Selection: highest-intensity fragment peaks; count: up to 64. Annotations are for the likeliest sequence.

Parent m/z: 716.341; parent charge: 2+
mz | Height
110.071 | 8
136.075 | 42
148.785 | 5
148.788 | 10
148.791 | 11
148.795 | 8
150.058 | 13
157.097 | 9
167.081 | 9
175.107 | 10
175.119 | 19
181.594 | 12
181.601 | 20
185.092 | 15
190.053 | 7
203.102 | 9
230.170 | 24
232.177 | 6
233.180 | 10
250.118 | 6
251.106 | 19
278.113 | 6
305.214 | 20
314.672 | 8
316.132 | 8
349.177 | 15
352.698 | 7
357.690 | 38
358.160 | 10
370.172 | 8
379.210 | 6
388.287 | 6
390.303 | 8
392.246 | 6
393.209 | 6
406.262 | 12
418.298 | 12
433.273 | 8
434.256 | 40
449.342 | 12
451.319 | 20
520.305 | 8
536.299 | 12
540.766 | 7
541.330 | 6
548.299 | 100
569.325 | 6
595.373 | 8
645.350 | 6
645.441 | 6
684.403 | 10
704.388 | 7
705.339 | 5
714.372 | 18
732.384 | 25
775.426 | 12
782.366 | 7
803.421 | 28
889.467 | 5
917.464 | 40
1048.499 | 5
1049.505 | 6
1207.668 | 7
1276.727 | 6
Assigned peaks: b2 548.299; imm. Y 136.075; b1 434.256; b6 917.464; b5 803.421; b4 732.384; whole tag 305.214; y2 251.106; b4-H2O 714.372; internal PS 185.092; y1 150.058; a1 406.262; a5 775.426; internal TT-CO 175.107; internal TT 203.102; internal PS-CO 157.097; internal PS-H2O 167.081; a2 520.305; internal NPSA 370.172; a4 704.388; internal NY 278.113; b3 645.350; internal NY-CO 250.118; a6 889.467
First choice: [TMTpro]-ENPSANYTTM 0.99
Elemental formula: C54[13C]7H95N13[15N]2O22S
Cleavages seen: 8 of 9
Protein: Sulfotransferase 1 family member D1 (Sult1d1, Q3UZZ6)
Protein's organism: Mus musculus
Termini: one end was not made by the enzyme
Residues whose order the peaks leave open: Y7-T8

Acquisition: Biological source: Mus musculus. Recorded for this sample: material: liver; mixed channels: liver from 8 mouse strains (129S1/SvImJ, A/J, C57BL/6J, CAST/EiJ, NOD/ShiLtJ, NZO/HlLtJ, PWK/PhJ, WSB/EiJ). Protein cleavage by trypsin. Peptides were fragmented with HCD and the spectra were recorded on Orbitrap Eclipse.